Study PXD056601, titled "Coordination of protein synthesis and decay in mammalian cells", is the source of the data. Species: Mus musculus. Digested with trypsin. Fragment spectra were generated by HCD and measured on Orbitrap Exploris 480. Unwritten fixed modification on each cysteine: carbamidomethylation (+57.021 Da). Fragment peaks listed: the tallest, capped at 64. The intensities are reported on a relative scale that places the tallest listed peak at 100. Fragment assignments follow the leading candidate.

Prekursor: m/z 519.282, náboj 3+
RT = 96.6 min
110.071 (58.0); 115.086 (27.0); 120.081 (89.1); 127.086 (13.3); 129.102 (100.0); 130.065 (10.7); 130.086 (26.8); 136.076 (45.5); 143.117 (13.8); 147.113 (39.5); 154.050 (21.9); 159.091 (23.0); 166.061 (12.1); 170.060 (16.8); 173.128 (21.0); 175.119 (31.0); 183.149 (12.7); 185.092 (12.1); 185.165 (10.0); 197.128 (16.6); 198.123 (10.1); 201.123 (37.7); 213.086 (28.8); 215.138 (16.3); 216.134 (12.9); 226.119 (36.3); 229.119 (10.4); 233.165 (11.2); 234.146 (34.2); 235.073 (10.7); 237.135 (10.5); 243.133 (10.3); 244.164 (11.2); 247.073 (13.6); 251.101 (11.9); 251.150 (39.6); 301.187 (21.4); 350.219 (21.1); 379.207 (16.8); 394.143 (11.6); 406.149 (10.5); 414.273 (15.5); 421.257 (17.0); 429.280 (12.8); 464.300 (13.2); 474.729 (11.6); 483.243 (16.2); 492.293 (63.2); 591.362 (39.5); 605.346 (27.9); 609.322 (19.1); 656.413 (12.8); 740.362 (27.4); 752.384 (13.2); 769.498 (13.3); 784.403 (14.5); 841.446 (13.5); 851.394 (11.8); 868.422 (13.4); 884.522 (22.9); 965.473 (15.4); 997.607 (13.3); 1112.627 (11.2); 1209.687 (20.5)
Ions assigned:
147.113,y1
234.146,y2
609.322,y5
740.362,y6
868.422,y7
965.473,y8
483.243,y8(2+)
251.150,b2
350.219,b3
421.257,b4
492.293,b5
591.362,b6
129.102,y1-18
130.086,y1-17
216.134,y2-18
851.394,y7-17
474.729,y8-17(2+)
464.300,a5
379.207,internal HVAA
394.143,internal MDF
110.071,imm. H
120.081,imm. F
Sequence: IHVAAVPQMDFISK [almost certain, 99%]
Modified residues: none; Molecular formula: C71H114N18O19S; Bond coverage: 10 of 13; From protein: tRNA wybutosine-synthesizing protein 5 (Tyw5, A2RSX7); Protein positions: 60-73; Protein's organism: Mus musculus; Residues the ladder does not order: I1-H2, D10-I12